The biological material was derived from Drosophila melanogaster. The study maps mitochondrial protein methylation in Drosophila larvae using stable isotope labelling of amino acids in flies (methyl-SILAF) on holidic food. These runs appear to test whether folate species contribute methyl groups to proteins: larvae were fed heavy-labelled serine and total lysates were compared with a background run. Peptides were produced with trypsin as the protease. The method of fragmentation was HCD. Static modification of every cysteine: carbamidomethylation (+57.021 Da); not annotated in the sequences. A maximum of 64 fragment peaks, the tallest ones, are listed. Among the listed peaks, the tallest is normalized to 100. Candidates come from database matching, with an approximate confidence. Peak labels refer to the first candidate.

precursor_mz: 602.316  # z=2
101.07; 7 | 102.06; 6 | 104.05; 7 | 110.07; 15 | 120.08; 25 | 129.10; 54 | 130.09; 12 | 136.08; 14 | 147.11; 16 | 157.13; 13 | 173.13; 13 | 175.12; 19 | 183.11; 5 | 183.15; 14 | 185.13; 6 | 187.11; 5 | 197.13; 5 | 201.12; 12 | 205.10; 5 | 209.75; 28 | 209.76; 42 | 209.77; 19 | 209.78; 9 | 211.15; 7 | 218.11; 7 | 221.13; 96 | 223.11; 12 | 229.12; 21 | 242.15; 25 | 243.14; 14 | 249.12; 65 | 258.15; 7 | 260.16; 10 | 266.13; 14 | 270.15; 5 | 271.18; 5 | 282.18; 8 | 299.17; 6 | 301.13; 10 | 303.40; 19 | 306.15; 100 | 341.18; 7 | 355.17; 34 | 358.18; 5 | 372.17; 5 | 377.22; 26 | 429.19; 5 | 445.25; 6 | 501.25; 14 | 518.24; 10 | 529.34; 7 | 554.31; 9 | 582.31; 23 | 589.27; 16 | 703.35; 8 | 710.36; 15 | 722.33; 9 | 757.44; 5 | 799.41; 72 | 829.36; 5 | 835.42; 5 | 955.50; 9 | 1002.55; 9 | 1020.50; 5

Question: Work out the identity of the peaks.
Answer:
m/z 306.15: b3+
m/z 221.13: a2+
m/z 799.41: y7+
m/z 249.12: b2+
m/z 355.17: y3+
m/z 120.08: imm. F
m/z 582.31: PIAYH internal
m/z 589.27: y5+
m/z 110.07: imm. H
m/z 710.36: PIAYHQ internal
m/z 266.13: HQ internal
m/z 136.08: imm. Y
m/z 183.15: PI-CO internal
m/z 157.13: IA-CO internal
m/z 518.24: y4+
m/z 301.13: YH internal
m/z 955.50: y9+
m/z 282.18: PIA internal
m/z 101.07: imm. Q
m/z 218.11: y2+
m/z 211.15: PI internal
m/z 445.25: PIAY internal
m/z 185.13: IA internal
m/z 429.19: YHQ internal
m/z 205.10: FG internal
m/z 372.17: AYH internal
m/z 197.13: VP internal

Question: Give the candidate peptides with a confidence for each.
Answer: TFGVPIAYHQA
Confidence in the match: confident
Alternative assignments: none in contention

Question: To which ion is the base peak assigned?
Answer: The m/z 306.15 peak is b3+, meaning the first 3 residues (TFG), charge 1+.

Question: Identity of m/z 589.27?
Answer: m/z 589.27 is assigned as y5+, that is, the last 5 residues (AYHQA), charge 1+.

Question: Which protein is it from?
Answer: Medium-chain specific acyl-CoA dehydrogenase, mitochondrial (Mcad, Q9VSA3), residues 304 to 314.